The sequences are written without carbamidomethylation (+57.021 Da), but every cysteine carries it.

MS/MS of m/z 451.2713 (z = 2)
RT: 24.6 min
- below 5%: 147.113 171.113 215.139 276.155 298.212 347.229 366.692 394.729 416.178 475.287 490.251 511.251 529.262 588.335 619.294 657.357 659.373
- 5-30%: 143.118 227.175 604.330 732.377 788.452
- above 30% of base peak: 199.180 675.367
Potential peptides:
- LIAEQSLK (firm, 99%)
Modified residues: none; Error: +0.0 ppm; Stretches of unproven order: S6-L7
What each peak is: y6 at 675.367 | a2 at 199.180 | b2 at 227.175 | y7 at 788.452 | y5 at 604.330 | y4 at 475.287 | y7++ at 394.729 | y3 at 347.229 | b3 at 298.212 | y1 at 147.113 | internal-AEQS at 416.178 | y6-H2O at 657.357

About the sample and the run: The sample: run type: standard. Ion dissociation was performed by HCD. Sample: chemically synthesised peptides.